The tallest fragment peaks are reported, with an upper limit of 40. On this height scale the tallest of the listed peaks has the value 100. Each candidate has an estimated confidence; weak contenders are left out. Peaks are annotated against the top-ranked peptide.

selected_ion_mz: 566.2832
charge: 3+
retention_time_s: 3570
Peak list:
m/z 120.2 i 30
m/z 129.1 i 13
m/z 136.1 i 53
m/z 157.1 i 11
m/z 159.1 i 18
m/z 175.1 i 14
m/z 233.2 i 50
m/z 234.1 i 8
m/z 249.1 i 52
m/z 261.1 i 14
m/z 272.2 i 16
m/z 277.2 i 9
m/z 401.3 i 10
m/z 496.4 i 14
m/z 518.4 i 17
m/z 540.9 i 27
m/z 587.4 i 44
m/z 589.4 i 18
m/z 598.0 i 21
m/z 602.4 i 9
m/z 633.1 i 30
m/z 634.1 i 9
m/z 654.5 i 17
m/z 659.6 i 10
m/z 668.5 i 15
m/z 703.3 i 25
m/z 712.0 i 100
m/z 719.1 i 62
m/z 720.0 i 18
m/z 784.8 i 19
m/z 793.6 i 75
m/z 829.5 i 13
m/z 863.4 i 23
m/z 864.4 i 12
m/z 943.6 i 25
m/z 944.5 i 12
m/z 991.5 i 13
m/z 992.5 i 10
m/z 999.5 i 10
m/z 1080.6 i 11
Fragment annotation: y1 +R = 175.1, y2 +P = 272.2, y4 +FV = 518.4, y7 +DDD = 863.4, y8 +K = 991.5, y8++ = 496.4, y9++ +W = 589.4, y10++ +S = 633.1, y11++ +A = 668.5, y12++ +T = 719.1, b2 +FL = 261.1, y1-H2O = 157.1, y11-H2O++ = 659.6, a2 = 233.2, Imm-F = 120.2, Imm-W = 159.1, y7 isotope = 864.4, y8 isotope = 992.5
Best candidate: FLTASWKDDDFVPR
Reliability: very high, 99%
Modifications: none | Bond coverage: 9 of 13 | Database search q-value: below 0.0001 | Residues whose order the peaks leave open: F1-L2, F11-V12

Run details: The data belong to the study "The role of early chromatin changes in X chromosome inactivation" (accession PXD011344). Species of origin: Mus musculus. Sample details: strain: TX1072 female embryonic stem cell line or derived clone; material: embryonic stem cell nuclear extract; extract: anti-FLAG immunoprecipitation, on-bead digest. Proteins were digested with trypsin. For these measurements the instrument was Orbitrap Fusion and fragmentation was done by HCD. Expect fragment mass errors of up to 0.5 m/z.